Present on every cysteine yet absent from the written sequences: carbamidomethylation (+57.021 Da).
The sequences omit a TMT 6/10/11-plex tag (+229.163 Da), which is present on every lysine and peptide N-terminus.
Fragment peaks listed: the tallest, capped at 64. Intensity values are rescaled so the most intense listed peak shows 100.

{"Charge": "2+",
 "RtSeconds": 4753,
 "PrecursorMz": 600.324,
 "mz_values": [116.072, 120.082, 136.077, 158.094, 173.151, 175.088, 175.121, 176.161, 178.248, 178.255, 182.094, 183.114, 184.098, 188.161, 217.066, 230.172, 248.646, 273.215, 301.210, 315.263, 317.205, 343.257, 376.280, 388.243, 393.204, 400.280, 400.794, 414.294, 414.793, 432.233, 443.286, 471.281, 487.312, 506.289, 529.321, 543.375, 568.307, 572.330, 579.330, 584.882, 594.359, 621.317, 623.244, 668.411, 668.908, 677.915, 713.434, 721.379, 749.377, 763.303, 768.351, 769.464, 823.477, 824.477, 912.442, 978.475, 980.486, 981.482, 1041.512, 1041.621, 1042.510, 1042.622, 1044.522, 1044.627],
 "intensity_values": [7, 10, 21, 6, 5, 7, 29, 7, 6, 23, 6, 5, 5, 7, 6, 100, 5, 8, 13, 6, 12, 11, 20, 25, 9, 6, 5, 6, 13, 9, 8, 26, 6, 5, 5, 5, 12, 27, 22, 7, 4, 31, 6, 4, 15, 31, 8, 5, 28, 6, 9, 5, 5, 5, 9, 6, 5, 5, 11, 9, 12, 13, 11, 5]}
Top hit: M(+31.99)LDQYLR
Confidence: 0.90
Matched intensity: 35% | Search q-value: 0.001 | Species: Desulfitobacterium hafniense | Measured neutral mass: 1198.633 Da | Residues the ladder does not order: none
Assignments:
175.121,y1 +R
579.330,y4 +QYL
393.204,b1 +M(+31.99)
506.289,b2 +L
621.317,b3 +D
749.377,b4 +Q
912.442,b5 +Y
158.094,y1-NH3
721.379,a4
136.077,immonium Y
230.172,cleaved tag

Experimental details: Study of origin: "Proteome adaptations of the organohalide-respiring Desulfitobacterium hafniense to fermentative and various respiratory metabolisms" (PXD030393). The sample analysed here came from Desulfitobacterium hafniense DCB-2. Recorded for this sample: strain: DCB-2; material: cells; extract: OFF-Gel peptide fraction; fraction: 06. The digesting enzyme was trypsin. Note that the data were acquired on Orbitrap Fusion Lumos with HCD fragmentation.